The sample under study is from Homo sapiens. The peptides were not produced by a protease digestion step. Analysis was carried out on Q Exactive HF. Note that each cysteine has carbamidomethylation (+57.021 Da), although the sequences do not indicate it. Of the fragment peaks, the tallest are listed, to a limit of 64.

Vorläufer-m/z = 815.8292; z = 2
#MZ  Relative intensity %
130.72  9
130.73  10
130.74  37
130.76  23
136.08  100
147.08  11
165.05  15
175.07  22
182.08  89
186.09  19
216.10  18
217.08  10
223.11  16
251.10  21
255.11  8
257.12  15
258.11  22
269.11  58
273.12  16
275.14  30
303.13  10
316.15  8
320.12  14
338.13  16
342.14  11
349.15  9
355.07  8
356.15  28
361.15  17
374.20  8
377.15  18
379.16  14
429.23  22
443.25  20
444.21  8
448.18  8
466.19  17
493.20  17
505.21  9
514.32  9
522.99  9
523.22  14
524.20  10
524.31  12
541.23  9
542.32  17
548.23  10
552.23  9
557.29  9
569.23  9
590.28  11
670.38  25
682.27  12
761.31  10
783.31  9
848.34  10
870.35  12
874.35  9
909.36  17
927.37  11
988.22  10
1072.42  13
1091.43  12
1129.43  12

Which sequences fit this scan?
1. YSQSTDTSGYGQSSY, secure

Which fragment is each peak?
imm Y (136.08) | int. SS-CO (147.08) | int. SS (175.07) | y1 (182.08) | int. GQ (186.09) | int. SQ (216.10) | int. TD (217.08) | a2 (223.11) | b2 (251.10) | int. GQS-H2O (255.11) | y2 (269.11) | int. GQS (273.12) | int. SQS (303.13) | y3-H2O (338.13) | int. YGQ (349.15) | y3 (356.15) | b3-H2O (361.15) | b3 (379.16) | b4-H2O (448.18) | b4 (466.19) | y5-H2O (523.22) | y5-NH3 (524.20) | y5 (541.23) | b6 (682.27) | y7 (761.31) | b7 (783.31) | y8 (848.34) | b8 (870.35) | b9-H2O (909.36) | b9 (927.37) | b10-H2O (1072.42)

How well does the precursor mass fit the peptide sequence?
Calculated m/z 815.8288 implies an error of +0.5 ppm.

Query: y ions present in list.
y1, y2, y3, y5, y7 and y8.

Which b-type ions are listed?
b2, b3, b4, b6, b7, b8 and b9.

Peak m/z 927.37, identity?
The signal at m/z 927.37 corresponds to b9, namely the first 9 residues (YSQSTDTSG), charge 1+.